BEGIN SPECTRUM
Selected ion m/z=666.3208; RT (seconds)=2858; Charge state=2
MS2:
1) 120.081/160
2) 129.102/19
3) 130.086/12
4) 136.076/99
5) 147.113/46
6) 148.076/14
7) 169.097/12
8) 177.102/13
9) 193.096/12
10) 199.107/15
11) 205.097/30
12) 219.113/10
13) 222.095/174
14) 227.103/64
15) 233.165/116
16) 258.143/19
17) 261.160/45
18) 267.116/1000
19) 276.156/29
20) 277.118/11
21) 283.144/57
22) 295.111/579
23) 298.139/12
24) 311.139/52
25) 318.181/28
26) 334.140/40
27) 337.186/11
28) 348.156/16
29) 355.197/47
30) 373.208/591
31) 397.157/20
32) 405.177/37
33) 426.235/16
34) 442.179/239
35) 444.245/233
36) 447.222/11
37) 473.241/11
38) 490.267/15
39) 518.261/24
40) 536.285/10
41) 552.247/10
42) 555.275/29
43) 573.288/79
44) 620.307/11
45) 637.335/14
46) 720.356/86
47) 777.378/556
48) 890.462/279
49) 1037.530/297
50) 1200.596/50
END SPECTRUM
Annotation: [(147.113, "y1"), (276.156, "y2"), (373.208, "y3"), (444.245, "y4"), (573.288, "y5"), (720.356, "y6"), (777.378, "y7"), (890.462, "y8"), (1037.530, "y9"), (1200.596, "y10"), (295.111, "b2"), (442.179, "b3"), (129.102, "y1-H2O"), (130.086, "y1-NH3"), (258.143, "y2-H2O"), (355.197, "y3-H2O"), (426.235, "y4-H2O"), (555.275, "y5-H2O"), (267.116, "a2"), (169.097, "AP internal"), (177.102, "GF-CO internal"), (199.107, "PE-CO internal"), (205.097, "GF internal"), (227.103, "PE internal"), (233.165, "FL-CO internal"), (261.160, "FL internal"), (277.118, "FE internal"), (283.144, "YF-CO internal"), (298.139, "EAP internal"), (311.139, "YF internal"), (318.181, "FLG internal"), (334.140, "GFE internal"), (348.156, "FEA internal"), (405.177, "GFEA internal"), (447.222, "LGFE internal"), (120.081, "Imm-F"), (136.076, "Imm-Y")]
Candidate sequences:
1) MYFLGFEAPEK: 99%
Modified residues: none
Calculated monoisotopic mass: 1330.6268 Da
Precursor neutral mass: 1330.627 Da

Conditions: Peptides were fragmented with HCD. Origin: chemical peptide synthesis.